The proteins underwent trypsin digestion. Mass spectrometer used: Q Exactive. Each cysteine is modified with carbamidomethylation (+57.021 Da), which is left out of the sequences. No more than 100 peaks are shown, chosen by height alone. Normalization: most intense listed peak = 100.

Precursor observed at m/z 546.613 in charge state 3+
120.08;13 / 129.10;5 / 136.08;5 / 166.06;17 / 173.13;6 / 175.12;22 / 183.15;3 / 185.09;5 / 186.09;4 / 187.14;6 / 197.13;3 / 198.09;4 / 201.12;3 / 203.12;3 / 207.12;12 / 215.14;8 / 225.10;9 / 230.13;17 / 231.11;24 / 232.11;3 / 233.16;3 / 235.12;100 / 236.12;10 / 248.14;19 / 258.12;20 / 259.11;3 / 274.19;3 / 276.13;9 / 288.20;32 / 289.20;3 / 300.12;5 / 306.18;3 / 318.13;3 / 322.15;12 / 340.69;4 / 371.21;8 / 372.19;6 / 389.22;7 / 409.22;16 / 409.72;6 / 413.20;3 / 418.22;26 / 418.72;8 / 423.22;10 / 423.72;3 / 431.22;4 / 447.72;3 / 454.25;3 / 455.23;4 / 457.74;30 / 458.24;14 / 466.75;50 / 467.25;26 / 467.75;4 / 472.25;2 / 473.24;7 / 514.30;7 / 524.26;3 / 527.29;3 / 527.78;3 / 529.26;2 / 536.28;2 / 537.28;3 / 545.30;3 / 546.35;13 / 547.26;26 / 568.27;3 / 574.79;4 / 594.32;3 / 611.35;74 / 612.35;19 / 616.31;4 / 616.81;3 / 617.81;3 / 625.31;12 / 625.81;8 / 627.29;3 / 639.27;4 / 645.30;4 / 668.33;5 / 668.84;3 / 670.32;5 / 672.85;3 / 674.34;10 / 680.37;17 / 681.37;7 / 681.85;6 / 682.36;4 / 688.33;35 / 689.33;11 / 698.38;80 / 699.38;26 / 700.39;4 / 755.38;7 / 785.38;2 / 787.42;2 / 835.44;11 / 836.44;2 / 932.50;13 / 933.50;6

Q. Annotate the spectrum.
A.
175.12: y1
288.20: y2
514.30: y4
611.35: y5
306.18: y5 2+
698.38: y6
835.44: y7
418.22: y7 2+
932.50: y8
466.75: y8 2+
524.26: y9 2+
574.79: y10 2+
625.31: y11 2+
681.85: y12 2+
755.38: y13 2+
276.13: b2
389.22: b3
594.32: y5-NH3
680.37: y6-H2O
340.69: y6-H2O 2+
409.22: y7-H2O 2+
457.74: y8-H2O 2+
616.31: y11-H2O 2+
672.85: y12-H2O 2+
258.12: b2-H2O
259.11: b2-NH3
371.21: b3-H2O
372.19: b3-NH3
472.25: b4-H2O
473.24: b4-NH3
688.33: b6-H2O
785.38: b7-H2O
248.14: a2
185.09: SP internal
187.14: LT-CO internal
197.13: LT-H2O internal
207.12: PH-CO internal
215.14: LT internal
225.10: HS internal
235.12: PH internal
300.12: TTD-H2O internal
318.13: TTD internal
322.15: PHS internal
431.22: LTTD internal
645.30: PHSPPE internal
120.08: imm. F
236.12: PH internal M+1
289.20: y2 M+1
409.72: y7-H2O 2+ M+1
418.72: y7 2+ M+1
458.24: y8-H2O 2+ M+1
467.25: y8 2+ M+1
467.75: y8 2+ M+2
612.35: y5 M+1
616.81: y11-H2O 2+ M+1
625.81: y11 2+ M+1
682.36: y12 2+ M+1
689.33: b6-H2O M+1
699.38: y6 M+1
700.39: y6 M+2
836.44: y7 M+1
933.50: y8 M+1

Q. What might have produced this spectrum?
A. QFLTTDPHSPPELR (99%)

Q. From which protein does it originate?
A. Zinc metalloendopeptidase (FRAAL4107, Q0RIC1), residues 628 to 641.